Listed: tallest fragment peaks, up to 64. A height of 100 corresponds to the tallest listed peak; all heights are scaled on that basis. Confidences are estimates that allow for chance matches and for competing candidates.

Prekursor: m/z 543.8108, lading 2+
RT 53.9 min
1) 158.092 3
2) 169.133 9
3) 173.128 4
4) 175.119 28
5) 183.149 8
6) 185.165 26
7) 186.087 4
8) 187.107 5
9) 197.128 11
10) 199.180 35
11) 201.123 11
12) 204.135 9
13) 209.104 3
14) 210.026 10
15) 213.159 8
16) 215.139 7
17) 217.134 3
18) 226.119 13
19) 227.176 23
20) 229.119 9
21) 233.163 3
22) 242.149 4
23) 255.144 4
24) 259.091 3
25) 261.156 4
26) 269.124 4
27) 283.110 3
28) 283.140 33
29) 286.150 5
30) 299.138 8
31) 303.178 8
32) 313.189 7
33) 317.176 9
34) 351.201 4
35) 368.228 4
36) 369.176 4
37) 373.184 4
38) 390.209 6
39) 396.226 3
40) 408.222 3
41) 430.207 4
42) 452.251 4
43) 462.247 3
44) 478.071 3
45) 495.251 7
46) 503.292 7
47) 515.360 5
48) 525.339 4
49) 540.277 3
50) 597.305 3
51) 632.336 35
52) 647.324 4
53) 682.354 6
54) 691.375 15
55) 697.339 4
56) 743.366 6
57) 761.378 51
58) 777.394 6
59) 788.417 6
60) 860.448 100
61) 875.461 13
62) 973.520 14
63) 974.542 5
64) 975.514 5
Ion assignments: 158.092 is y1-NH3; 173.128 is internal-LS-CO; 175.119 is y1; 185.165 is internal-LV-CO; 199.180 is a2; 201.123 is internal-LS; 213.159 is internal-LV; 227.176 is b2; 229.119 is internal-VE; 259.091 is internal-EE; 286.150 is y2-NH3; 303.178 is y2; 373.184 is y3-NH3; 390.209 is y3; 503.292 is y4; 632.336 is y5; 743.366 is y6-H2O; 761.378 is y6; 860.448 is y7
Likeliest peptide: ILVEELSQR (confidence 99%)
Chemical formula: C47H83N13O16
Monoisotopic mass: 1085.6081 Da
Precursor mass error: -0.9 ppm
Explained intensity: 56%
Backbone bonds with an ion: 7 of 8
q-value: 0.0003
Neutral mass: 1085.607 Da
Order taken from the database: none

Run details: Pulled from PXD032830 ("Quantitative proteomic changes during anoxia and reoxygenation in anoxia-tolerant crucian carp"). The sample: organism: Carassius carassius. Digested with trypsin. Spectra were acquired on Q Exactive.